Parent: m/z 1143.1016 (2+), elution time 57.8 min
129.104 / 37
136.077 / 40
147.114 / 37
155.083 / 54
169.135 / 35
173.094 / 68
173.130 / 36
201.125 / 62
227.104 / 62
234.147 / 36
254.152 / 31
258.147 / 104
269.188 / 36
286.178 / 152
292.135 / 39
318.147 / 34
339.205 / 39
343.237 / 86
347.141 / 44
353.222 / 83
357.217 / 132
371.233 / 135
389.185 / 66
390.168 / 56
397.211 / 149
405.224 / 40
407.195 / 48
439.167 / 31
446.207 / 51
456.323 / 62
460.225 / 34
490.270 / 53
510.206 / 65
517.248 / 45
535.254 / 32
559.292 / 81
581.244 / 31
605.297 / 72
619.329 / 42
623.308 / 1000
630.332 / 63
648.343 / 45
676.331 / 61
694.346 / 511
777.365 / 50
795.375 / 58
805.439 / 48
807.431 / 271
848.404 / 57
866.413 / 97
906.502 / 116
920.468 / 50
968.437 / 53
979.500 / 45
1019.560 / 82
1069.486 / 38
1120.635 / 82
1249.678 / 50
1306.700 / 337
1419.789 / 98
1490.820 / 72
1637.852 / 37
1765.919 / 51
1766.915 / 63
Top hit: TAIAYGAM[Oxidation]AIGETLVLAPEYSK
Match confidence: secure
Mods: oxidation on M8; Formula: C103H165N23O33S; Calculated mass: 2284.1661 Da; Intensity explained: 75%; Bonds covered: 17 of 21; Measured neutral mass: 2284.189 Da; Order not shown by the fragments: T1-A2, G6-A7, T13-L14, P18-E19
Fragment assignments:
129.104 / 37 = y1-H2O
136.077 / 40 = imm(Y)
147.114 / 37 = y1
155.083 / 54 = b2-H2O
169.135 / 35 = unknown
173.094 / 68 = b2
173.130 / 36 = unknown
201.125 / 62 = unknown
227.104 / 62 = internal-PE
234.147 / 36 = y2
254.152 / 31 = unknown
258.147 / 104 = unknown
269.188 / 36 = unknown
286.178 / 152 = b3
292.135 / 39 = unknown
318.147 / 34 = unknown
339.205 / 39 = b4-H2O
343.237 / 86 = unknown
347.141 / 44 = internal-GAM[Oxidation]A
353.222 / 83 = unknown
357.217 / 132 = b4
371.233 / 135 = unknown
389.185 / 66 = internal-M[Oxidation]AIG
390.168 / 56 = internal-PEY
397.211 / 149 = y3
405.224 / 40 = unknown
407.195 / 48 = unknown
439.167 / 31 = internal-YGAM[Oxidation]
446.207 / 51 = unknown
456.323 / 62 = unknown
460.225 / 34 = unknown
490.270 / 53 = unknown
510.206 / 65 = unknown
517.248 / 45 = unknown
535.254 / 32 = unknown
559.292 / 81 = b6-H2O
581.244 / 31 = unknown
605.297 / 72 = y5-H2O
619.329 / 42 = unknown
623.308 / 1000 = y5
630.332 / 63 = b7-H2O
648.343 / 45 = b7
676.331 / 61 = y6-H2O
694.346 / 511 = y6
777.365 / 50 = b8-H2O
795.375 / 58 = b8
805.439 / 48 = unknown
807.431 / 271 = y7
848.404 / 57 = b9-H2O
866.413 / 97 = b9
906.502 / 116 = y8
920.468 / 50 = unknown
968.437 / 53 = unknown
979.500 / 45 = b10
1019.560 / 82 = unknown
1069.486 / 38 = unknown
1120.635 / 82 = y10
1249.678 / 50 = y11
1306.700 / 337 = y12
1419.789 / 98 = y13
1490.820 / 72 = y14
1637.852 / 37 = y15
1765.919 / 51 = y17
1766.915 / 63 = y17 isotope

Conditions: Source species: Homo sapiens. Fragmentation was done with HCD.